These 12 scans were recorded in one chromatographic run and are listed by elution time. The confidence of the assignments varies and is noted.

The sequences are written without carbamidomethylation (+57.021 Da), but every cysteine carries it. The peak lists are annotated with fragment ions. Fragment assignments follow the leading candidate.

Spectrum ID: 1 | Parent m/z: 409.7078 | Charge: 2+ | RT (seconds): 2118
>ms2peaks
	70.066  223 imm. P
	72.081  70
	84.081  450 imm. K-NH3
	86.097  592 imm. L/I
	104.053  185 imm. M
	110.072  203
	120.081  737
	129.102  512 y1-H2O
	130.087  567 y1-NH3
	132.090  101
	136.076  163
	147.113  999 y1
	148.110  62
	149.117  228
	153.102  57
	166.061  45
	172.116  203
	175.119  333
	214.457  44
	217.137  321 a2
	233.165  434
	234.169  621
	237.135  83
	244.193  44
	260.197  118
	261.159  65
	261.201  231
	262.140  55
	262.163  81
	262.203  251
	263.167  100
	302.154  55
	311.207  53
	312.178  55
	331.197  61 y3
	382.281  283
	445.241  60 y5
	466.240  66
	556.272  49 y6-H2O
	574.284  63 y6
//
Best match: MIEGGPSK
Assignment confidence: very high
Modified residues: none
Chemical formula: C34H59N9O12S
Cleavages seen: 4 of 7
Specificity: one end was not made by the enzyme

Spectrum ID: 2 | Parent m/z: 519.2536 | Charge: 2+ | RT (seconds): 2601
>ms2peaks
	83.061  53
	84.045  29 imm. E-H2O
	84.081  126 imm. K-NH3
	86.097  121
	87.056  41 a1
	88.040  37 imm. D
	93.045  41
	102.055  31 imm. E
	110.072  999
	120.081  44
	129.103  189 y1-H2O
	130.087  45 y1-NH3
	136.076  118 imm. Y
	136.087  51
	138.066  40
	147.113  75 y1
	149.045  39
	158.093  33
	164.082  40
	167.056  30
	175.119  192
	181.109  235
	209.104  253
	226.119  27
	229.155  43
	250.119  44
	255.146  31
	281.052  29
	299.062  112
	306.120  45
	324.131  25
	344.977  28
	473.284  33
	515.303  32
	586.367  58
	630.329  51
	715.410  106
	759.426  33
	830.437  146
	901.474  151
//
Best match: NEDPYTVAK at M+1
Assignment confidence: low

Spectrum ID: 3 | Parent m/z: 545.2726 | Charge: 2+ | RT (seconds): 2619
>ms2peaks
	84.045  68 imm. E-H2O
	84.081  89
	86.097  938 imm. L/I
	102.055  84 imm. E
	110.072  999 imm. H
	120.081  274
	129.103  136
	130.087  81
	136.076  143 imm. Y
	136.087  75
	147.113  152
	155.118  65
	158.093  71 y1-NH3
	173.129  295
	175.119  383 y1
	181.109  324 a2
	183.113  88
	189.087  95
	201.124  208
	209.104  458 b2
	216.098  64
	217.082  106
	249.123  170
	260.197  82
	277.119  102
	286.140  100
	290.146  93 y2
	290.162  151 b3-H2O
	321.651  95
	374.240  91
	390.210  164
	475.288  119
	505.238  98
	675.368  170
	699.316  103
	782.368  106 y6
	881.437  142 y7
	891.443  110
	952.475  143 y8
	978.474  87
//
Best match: HAVSYLEDR
Assignment confidence: very high
Modified residues: none
Chemical formula: C47H72N14O16
Cleavages seen: 5 of 8
Specificity: one end was not made by the enzyme

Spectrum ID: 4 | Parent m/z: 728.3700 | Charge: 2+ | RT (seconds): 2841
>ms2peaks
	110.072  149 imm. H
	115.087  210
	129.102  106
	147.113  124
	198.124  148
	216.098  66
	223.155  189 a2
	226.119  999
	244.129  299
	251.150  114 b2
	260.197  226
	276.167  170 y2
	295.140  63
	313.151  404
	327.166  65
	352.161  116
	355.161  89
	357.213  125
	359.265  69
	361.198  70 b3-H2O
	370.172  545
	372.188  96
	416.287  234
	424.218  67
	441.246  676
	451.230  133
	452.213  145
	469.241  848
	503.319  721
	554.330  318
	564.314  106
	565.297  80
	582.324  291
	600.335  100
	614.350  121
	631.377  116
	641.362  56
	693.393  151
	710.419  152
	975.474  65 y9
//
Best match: HIQTPGSEITDTR at M+1
Assignment confidence: low

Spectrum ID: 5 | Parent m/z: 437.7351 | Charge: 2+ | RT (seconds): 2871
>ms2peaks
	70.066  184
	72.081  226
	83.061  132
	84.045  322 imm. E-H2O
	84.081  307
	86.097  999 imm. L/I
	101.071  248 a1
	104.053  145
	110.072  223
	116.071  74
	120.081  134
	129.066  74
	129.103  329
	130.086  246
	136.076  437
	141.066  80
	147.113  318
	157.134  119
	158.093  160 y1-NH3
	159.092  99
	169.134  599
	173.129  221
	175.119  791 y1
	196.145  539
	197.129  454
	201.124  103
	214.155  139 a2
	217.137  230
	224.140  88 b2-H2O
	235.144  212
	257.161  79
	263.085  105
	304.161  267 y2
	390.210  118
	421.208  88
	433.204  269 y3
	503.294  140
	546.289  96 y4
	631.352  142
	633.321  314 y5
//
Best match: QLSLEER
Assignment confidence: very high
Modified residues: none
Chemical formula: C36H63N11O14
Cleavages seen: 5 of 6
Specificity: one end was not made by the enzyme

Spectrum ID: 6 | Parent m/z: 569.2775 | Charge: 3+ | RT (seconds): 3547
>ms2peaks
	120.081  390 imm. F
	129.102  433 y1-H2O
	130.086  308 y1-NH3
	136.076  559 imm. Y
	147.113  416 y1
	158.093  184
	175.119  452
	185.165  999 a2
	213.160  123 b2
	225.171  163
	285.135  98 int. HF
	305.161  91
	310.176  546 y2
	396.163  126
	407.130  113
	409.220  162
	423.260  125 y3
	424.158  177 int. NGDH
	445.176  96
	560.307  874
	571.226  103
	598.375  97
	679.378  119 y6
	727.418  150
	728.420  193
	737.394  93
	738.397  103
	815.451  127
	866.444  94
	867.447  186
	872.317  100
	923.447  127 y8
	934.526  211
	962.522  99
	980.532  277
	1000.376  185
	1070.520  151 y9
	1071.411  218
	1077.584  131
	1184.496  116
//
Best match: VINGDHFEDGQALYK
Assignment confidence: very high
Modified residues: none
Chemical formula: C76H112N20O25
Cleavages seen: 7 of 14
Specificity: one end was not made by the enzyme

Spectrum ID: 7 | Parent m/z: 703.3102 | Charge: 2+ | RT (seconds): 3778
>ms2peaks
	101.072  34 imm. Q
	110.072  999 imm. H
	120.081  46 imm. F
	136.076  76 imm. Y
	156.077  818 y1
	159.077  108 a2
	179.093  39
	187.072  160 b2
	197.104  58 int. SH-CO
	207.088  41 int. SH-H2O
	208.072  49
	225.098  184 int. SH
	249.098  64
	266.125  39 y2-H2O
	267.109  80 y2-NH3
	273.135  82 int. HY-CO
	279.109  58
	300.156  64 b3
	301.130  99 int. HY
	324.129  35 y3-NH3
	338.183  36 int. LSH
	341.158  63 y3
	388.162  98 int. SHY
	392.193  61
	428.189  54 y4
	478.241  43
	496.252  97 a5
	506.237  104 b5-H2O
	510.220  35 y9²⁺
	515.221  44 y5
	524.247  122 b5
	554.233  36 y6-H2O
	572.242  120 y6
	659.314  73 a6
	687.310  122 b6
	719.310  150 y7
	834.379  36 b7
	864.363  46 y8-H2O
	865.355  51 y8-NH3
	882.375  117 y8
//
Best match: DALSHYFGSSGQH
Assignment confidence: very high
Modified residues: none
Chemical formula: C61H84N18O21
Cleavages seen: 10 of 12
Specificity: one end was not made by the enzyme

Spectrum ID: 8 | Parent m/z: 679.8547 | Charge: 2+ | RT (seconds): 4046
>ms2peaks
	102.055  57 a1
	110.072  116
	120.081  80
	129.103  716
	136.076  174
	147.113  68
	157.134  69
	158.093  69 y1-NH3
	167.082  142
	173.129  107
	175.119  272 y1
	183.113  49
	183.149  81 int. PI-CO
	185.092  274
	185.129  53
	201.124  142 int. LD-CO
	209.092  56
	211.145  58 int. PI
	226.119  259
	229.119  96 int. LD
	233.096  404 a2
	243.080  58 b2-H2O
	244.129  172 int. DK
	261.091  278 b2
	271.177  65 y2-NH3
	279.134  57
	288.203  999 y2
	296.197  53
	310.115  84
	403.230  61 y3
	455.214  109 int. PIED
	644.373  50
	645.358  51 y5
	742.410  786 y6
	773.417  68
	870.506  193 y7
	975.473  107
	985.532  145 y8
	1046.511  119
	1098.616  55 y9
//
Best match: EMLDKPIEDLR
Assignment confidence: very high
Modified residues: none
Chemical formula: C58H99N15O20S
Cleavages seen: 8 of 10
Specificity: one end was not made by the enzyme

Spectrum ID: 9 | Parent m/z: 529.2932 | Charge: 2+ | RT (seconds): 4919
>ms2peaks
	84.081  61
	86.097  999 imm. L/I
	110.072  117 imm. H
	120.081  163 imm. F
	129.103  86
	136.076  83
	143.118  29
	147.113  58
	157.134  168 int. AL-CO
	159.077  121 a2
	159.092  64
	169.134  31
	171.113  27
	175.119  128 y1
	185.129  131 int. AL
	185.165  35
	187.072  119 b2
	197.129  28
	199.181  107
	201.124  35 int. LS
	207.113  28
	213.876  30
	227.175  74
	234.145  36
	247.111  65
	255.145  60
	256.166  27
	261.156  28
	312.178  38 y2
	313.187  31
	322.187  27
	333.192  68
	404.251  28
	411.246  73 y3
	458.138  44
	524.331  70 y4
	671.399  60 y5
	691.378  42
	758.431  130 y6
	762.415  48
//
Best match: DALSFIVHR
Assignment confidence: very high
Modified residues: none
Chemical formula: C48H76N14O13
Cleavages seen: 7 of 8
Specificity: one end was not made by the enzyme

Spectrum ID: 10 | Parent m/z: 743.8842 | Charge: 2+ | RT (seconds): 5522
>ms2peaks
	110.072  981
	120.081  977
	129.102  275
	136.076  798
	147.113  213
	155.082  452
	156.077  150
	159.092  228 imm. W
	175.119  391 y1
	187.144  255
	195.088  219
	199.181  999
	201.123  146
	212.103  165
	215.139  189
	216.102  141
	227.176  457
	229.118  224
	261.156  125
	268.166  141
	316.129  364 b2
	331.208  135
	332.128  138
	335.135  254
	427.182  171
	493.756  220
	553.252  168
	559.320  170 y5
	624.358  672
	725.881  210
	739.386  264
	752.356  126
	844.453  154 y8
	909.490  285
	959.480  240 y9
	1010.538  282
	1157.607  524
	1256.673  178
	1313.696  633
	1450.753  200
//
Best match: WEVLN(+0.98)GIDAELAR
Assignment confidence: moderate

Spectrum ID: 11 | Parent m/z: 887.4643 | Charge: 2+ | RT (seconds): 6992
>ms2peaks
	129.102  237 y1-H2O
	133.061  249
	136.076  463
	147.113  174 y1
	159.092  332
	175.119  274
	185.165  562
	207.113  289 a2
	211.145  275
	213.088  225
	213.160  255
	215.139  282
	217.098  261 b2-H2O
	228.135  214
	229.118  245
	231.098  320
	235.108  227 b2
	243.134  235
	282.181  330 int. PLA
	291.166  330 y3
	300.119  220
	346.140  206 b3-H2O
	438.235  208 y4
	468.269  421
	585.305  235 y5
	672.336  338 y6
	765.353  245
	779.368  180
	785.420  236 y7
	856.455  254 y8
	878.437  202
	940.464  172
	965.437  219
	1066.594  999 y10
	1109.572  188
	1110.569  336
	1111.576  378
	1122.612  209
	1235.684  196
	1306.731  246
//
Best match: FSETELPLALSFFSGK at M+1
Assignment confidence: very high
Modified residues: none
Chemical formula: C84H125N17O25
Cleavages seen: 9 of 15

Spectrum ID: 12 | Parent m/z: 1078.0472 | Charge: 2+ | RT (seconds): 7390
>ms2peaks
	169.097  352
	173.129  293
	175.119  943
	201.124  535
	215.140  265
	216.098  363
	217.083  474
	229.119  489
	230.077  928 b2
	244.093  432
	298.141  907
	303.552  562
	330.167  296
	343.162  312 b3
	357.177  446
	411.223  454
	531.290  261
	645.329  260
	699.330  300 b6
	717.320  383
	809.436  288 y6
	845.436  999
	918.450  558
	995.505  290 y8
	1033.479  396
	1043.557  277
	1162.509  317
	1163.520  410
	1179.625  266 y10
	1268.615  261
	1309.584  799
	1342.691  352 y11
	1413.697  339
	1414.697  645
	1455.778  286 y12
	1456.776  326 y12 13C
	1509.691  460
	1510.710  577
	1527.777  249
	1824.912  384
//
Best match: DNIDQLLYAIADKLEEYK at M+1
Assignment confidence: high
Modified residues: none
Chemical formula: C97H152N22O33
Cleavages seen: 7 of 17

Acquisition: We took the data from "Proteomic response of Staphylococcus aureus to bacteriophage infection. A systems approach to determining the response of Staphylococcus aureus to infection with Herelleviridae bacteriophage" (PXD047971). This one is from Staphylococcus aureus. Conditions of this sample: strain: SA191REV (sequence type 239); material: cells; medium: LB. Proteolysis was carried out with trypsin. Data were collected on Q Exactive HF.